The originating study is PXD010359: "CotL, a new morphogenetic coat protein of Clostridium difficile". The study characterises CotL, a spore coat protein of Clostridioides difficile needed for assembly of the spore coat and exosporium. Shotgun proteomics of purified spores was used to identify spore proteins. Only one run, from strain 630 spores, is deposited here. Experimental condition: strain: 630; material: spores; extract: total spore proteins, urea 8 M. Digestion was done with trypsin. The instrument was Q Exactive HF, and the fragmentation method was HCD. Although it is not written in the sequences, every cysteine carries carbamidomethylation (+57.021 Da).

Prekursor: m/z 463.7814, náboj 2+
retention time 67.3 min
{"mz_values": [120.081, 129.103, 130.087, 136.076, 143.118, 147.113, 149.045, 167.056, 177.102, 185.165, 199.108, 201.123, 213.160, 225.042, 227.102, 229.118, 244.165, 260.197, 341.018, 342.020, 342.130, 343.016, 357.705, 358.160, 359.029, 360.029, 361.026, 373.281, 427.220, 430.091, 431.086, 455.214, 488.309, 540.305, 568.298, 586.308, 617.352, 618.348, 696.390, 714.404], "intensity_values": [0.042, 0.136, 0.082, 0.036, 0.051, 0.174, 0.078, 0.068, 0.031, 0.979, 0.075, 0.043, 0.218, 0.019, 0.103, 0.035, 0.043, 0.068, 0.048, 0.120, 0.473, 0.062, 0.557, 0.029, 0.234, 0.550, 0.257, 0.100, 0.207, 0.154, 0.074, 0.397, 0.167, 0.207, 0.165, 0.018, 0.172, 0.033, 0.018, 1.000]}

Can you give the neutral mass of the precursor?
Neutral mass = 2 × (m/z − 1.00728) = 925.548 Da.

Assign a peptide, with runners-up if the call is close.
VLPEDLLK [99%]

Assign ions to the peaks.
| m/z | ion |
|---|---|
| 129.103 | y1-H2O+ |
| 130.087 | y1-NH3+ |
| 147.113 | y1+ |
| 185.165 | a2+ |
| 199.108 | internal PE-CO |
| 201.123 | internal DL-CO |
| 213.160 | b2+ |
| 227.102 | internal PE |
| 229.118 | internal DL |
| 260.197 | y2+ |
| 342.130 | internal PED |
| 357.705 | y6++ |
| 358.160 | internal EDL |
| 373.281 | y3+ |
| 455.214 | internal LPED |
| 488.309 | y4+ |
| 568.298 | internal PEDLL |
| 617.352 | y5+ |
| 696.390 | y6-H2O+ |
| 714.404 | y6+ |

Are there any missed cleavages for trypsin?
Count: 0.

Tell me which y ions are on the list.
y1, y2, y3, y4, y5 and y6.

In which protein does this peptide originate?
ATP-dependent Clp protease ATP-binding subunit ClpX (clpX, Q180E8), residues 285 to 292.